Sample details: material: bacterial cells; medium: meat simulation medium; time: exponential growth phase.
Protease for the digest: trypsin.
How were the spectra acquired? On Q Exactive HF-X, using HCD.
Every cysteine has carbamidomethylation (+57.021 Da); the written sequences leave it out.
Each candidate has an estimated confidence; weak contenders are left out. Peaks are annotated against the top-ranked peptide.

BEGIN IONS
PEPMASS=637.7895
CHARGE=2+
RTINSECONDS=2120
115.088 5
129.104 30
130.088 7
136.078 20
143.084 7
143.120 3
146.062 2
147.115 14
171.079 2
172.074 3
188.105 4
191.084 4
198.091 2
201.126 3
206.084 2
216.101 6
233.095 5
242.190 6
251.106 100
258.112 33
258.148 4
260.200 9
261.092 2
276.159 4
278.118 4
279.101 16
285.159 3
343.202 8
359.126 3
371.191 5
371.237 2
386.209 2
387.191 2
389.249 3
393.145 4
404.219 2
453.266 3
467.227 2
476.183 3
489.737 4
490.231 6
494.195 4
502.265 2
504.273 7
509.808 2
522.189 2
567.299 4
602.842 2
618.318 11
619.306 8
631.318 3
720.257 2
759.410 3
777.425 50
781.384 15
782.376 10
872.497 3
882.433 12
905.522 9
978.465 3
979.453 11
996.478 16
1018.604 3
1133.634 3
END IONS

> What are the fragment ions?
129.104 y1-18, 130.088 y1-17, 136.078 imm. Y, 147.115 y1, 188.105 int. NT-28, 198.091 int. NT-18, 216.101 int. NT, 242.190 y2-18, 251.106 a2, 260.200 y2, 261.092 b2-18, 278.118 int. YN, 279.101 b2, 359.126 int. NDE, 371.237 y3-18, 389.249 y3, 393.145 b3, 476.183 b4-18, 489.737 y8-18(2+), 490.231 y8-17(2+), 494.195 b4, 504.273 y4, 522.189 int. YNDE, 618.318 y5, 781.384 y6, 882.433 y7, 978.465 y8-18, 979.453 y8-17, 996.478 y8

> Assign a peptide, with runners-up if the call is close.
DYNTYNDEIK 99%
Probable co-eluting peptide: AADLKPLYQEK/2 at m/z 638.36, with 143.084 b2, 258.112 b3, 276.159 y2, 404.219 y3, 777.425 y6, 872.497 b8, 905.522 y7, 1018.604 y8, 1133.634 y9